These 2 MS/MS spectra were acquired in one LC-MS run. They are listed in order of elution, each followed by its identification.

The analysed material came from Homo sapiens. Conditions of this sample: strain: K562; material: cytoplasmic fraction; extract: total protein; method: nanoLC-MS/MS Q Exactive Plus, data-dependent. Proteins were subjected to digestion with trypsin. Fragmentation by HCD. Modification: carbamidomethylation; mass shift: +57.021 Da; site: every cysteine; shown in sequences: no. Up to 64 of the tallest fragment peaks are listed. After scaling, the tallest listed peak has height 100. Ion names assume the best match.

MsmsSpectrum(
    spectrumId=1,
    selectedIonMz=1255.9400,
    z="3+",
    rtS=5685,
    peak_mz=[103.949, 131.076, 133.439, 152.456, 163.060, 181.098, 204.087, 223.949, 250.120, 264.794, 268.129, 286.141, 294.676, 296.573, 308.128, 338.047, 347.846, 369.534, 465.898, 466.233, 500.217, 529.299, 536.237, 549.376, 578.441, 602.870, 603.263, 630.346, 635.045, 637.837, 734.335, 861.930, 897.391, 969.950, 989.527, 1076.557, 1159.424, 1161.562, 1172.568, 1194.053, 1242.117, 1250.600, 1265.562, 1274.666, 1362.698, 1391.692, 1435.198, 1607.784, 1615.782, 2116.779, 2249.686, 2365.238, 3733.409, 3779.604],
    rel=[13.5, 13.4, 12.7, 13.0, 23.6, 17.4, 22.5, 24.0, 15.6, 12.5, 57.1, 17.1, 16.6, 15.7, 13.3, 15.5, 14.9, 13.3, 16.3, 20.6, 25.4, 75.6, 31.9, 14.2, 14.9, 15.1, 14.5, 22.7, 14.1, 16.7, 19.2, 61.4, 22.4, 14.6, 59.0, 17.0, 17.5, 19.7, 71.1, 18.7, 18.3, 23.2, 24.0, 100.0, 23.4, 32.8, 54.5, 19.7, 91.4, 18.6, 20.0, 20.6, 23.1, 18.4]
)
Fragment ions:
268.13,internal SPT-H2O
286.14,internal SPT
529.30,y5+
536.24,b5+
630.35,y6+
637.84,y12++
734.34,b7+
861.93,y16++
897.39,b8+
969.95,b18-H2O++
989.53,y9+
1076.56,y10+
1172.57,y33+++
1194.05,b22-H2O++
1242.12,y23++
1265.56,b12-H2O+
1274.67,y12+
1391.69,y26++
1435.20,y27++
1607.78,y15-H2O+
1615.78,y30++
Putative peptide: YSPTSPTYSPTTPKYSPTSPTYSPTSPVYTPTSPK (good)
Source protein: DNA-directed RNA polymerase II subunit RPB1 (POLR2A, P24928) | Protein's organism: Homo sapiens | Residues whose order the peaks leave open: Y1-S2, P3-S5, P6-T7, P10-T12, P13-S19, P20-S23, P24-T25, P27-Y29, P31-K35

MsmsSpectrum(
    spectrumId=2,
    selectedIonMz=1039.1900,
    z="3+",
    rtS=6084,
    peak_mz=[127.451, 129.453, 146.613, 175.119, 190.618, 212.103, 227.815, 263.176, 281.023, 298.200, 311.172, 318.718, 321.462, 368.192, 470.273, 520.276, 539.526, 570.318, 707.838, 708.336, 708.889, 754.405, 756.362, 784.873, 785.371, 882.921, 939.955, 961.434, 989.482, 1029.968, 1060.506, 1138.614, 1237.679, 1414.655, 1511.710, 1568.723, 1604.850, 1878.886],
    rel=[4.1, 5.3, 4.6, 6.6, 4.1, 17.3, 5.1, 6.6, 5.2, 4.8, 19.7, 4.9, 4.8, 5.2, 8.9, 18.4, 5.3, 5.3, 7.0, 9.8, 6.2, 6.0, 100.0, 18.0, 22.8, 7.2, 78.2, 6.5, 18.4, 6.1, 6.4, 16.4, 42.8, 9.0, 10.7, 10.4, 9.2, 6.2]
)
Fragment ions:
175.12,y1+
212.10,internal PN
311.17,internal VPN
368.19,internal PNVG
470.27,y4+
520.28,b11++
570.32,b6+
707.84,y13++
708.34,y13++ iso1
754.41,b8+
756.36,y14++
784.87,y15++
785.37,y15++ iso1
882.92,y17-NH3++
939.96,y18++
961.43,y8+
989.48,y19++
1060.51,y9+
1138.61,b12+
1237.68,b13+
1414.66,y13+
1511.71,y14+
1568.72,y15+
1604.85,b17+
1878.89,y18+
Putative peptide: IAEAKGPSVGEVVPNVGPPEGAVTCETPTPR (good)
Source protein: RNA polymerase II-associated protein 1 (RPAP1, Q9BWH6) | Protein's organism: Homo sapiens | Residues whose order the peaks leave open: I1-G6, P7-S8, V9-E11, P14-V16, P19-A22, T24-T27, P28-P30